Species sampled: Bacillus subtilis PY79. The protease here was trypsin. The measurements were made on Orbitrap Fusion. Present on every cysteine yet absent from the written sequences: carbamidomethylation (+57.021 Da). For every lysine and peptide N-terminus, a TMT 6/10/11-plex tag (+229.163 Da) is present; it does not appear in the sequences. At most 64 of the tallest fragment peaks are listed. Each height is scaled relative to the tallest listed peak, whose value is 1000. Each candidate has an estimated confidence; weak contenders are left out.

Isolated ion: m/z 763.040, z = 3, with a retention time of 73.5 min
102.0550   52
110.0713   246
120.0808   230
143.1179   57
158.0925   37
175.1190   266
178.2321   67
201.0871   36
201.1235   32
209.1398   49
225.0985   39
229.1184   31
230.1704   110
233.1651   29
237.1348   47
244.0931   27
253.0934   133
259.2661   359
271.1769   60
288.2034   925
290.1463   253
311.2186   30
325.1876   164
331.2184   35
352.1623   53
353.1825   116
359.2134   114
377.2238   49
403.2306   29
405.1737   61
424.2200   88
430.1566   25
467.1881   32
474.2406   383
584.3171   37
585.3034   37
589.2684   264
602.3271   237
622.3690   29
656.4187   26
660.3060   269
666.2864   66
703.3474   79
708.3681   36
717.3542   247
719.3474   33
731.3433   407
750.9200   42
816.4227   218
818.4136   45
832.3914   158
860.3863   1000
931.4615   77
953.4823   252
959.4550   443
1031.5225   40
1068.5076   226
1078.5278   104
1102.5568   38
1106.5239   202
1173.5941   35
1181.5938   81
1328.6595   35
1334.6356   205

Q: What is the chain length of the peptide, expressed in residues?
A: Residues: 18.

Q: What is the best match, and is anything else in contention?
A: EN(+0.98)DAAEVFIDHVDQADIR (99%)

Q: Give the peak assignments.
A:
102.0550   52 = Imm-E
110.0713   246 = Imm-H
120.0808   230 = Imm-F
143.1179   57 = n/a
158.0925   37 = y1-NH3
175.1190   266 = y1
178.2321   67 = n/a
201.0871   36 = int(AE)
201.1235   32 = int(EV-CO)
209.1398   49 = int(HV-CO)
225.0985   39 = int(DH-CO)
229.1184   31 = int(EV)
230.1704   110 = cleaved tag
233.1651   29 = n/a
237.1348   47 = int(HV)
244.0931   27 = int(DQ)
253.0934   133 = int(DH)
259.2661   359 = n/a
271.1769   60 = y2-NH3
288.2034   925 = y2
290.1463   253 = n/a
311.2186   30 = n/a
325.1876   164 = n/a
331.2184   35 = a1
352.1623   53 = int(DHV)
353.1825   116 = n/a
359.2134   114 = b1
377.2238   49 = n/a
403.2306   29 = y3
405.1737   61 = n/a
424.2200   88 = n/a
430.1566   25 = int(DQAD)
467.1881   32 = int(DHVD)
474.2406   383 = b2
584.3171   37 = y5-H2O
585.3034   37 = y5-NH3
589.2684   264 = b3
602.3271   237 = y5
622.3690   29 = n/a
656.4187   26 = n/a
660.3060   269 = b4
666.2864   66 = n/a
703.3474   79 = a5
708.3681   36 = n/a
717.3542   247 = y6
719.3474   33 = n/a
731.3433   407 = b5
750.9200   42 = n/a
816.4227   218 = y7
818.4136   45 = n/a
832.3914   158 = a6
860.3863   1000 = b6
931.4615   77 = a7
953.4823   252 = y8
959.4550   443 = b7
1031.5225   40 = n/a
1068.5076   226 = y9
1078.5278   104 = a8
1102.5568   38 = n/a
1106.5239   202 = b8
1173.5941   35 = n/a
1181.5938   81 = y10
1328.6595   35 = y11
1334.6356   205 = b10

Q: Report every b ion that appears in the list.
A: b1, b2, b3, b4, b5, b6, b7, b8 and b10.

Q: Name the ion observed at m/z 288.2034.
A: The peak at m/z 288.2034 comes from y2, that is, the last 2 residues (IR), charge 1+.

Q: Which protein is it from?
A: Uncharacterized protein YhcB (yhcB, P54586), residues 27 to 44.

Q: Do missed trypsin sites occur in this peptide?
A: There are none.